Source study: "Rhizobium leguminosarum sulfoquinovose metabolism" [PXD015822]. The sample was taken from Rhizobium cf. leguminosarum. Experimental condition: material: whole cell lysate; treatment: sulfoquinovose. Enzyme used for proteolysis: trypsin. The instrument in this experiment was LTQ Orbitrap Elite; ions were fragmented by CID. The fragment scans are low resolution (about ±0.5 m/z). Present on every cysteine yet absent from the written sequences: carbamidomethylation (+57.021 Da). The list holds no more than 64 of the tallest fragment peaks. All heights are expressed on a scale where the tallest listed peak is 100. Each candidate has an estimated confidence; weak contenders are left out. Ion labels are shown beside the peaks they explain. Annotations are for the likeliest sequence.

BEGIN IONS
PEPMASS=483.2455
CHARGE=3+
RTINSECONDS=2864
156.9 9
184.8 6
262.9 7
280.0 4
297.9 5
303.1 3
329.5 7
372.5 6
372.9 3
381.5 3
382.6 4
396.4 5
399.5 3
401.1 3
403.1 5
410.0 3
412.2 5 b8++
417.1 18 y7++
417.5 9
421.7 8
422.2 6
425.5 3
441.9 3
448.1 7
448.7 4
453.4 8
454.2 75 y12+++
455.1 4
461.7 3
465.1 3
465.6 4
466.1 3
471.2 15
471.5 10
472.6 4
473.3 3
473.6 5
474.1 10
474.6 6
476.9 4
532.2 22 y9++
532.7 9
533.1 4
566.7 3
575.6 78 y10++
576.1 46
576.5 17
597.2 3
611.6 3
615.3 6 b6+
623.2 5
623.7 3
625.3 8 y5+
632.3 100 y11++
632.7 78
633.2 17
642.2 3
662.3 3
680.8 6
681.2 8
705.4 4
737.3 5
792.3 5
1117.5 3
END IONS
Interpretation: SPLSTEAHYLMAK
Confidence: secure
Theoretical neutral mass: 1446.7177 Da; Mass error: -2.1 ppm; Intensity explained: 42%; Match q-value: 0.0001; Neutral mass: 1446.715 Da; Order not fixed by the main ion series: T5-E6, A7-H8, Y9-K13